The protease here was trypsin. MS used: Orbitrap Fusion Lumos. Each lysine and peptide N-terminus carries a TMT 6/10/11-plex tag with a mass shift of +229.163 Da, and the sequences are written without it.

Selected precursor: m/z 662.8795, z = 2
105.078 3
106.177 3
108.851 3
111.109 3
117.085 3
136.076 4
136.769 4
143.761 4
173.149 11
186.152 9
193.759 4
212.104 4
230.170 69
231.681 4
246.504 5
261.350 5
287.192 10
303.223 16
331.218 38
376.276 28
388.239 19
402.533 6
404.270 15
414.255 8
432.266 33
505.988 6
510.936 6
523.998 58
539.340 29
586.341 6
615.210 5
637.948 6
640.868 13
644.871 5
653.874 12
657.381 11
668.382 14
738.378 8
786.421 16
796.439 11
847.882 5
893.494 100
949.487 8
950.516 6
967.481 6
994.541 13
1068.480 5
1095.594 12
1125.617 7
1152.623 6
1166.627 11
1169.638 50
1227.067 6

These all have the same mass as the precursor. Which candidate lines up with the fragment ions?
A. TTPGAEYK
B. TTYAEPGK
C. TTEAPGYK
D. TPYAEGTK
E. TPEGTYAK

The answer is A.

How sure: almost certain, 99%
Ion assignments: y6 at 893.494; whole tag at 230.170; b1 at 331.218; b2 at 432.266; y2 at 539.340; y1 at 376.276; a1 at 303.223; b6 at 786.421; a2 at 404.270; y3 at 668.382; y7 at 994.541; prec-H2O²⁺ at 653.874; b5 at 657.381; y5 at 796.439; b7 at 949.487; b2-H2O at 414.255; b4 at 586.341; Y immonium at 136.076